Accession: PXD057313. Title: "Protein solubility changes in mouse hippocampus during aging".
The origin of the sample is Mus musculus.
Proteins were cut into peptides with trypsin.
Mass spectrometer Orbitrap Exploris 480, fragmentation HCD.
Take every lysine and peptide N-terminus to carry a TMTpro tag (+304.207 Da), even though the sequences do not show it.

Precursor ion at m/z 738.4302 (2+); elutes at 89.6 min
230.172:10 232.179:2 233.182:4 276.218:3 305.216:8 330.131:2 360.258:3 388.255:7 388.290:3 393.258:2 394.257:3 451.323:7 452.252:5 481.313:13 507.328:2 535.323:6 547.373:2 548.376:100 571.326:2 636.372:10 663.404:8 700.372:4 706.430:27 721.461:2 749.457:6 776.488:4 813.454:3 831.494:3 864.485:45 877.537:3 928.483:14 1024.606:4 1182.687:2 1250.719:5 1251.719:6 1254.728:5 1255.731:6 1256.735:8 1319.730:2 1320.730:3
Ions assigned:
whole tag 305.216
y_1 451.323
b_1 452.252
b_2-64 535.323
y_2 548.376
a_2 571.326
b_3-64 636.372
y_3 663.404
b_3 700.372
p-64^2+ 706.430
b_4-64 749.457
y_4 776.488
b_4 813.454
b_5-64 864.485
y_5 877.537
b_5 928.483
y_6 1024.606
Peptide: M[Oxidation]FTIDPK (confident, 99%)
PTMs: oxidation on M1
Theoretical neutral mass: 1474.8351 Da
Precursor error: +7.3 ppm
Intensity explained: 73%
Protein: Microtubule-associated protein 2 (Map2, P20357)
Position in protein: 660-666
Measured neutral mass: 1474.846 Da
Order taken from the database: none